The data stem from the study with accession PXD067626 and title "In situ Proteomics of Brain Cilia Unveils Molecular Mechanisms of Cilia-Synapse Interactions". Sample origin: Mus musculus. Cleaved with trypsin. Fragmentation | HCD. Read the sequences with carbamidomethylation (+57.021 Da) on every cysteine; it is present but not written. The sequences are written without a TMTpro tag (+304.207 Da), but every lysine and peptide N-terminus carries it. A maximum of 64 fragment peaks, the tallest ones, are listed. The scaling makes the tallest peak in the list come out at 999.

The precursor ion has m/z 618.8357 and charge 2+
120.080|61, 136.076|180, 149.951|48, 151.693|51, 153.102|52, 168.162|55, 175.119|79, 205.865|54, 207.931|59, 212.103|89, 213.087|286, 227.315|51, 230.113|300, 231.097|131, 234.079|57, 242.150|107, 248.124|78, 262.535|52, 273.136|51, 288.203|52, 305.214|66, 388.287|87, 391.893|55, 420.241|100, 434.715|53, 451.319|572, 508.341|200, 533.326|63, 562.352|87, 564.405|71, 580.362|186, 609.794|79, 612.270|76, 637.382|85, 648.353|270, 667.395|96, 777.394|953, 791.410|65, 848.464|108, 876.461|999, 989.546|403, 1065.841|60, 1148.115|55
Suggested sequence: DLDEVLQT (firm)
Mods: only the fixed ones
Error: -0.1 ppm
Explained intensity: 54%
Backbone bonds with an ion: 6 of 7
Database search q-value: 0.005
Protein: Ribosome maturation protein SBDS (Sbds, P70122)
Taxon: Mus musculus
Residues whose order the peaks leave open: Q7-T8
Matched peaks: y(2)-H2O 230.113, y(2)-NH3 231.097, int LQ 242.150, y(2) 248.124, intact tag 305.214, b(1) 420.241, b(2) 533.326, b(3) 648.353, b(4) 777.394, a(5) 848.464, b(5) 876.461, b(6) 989.546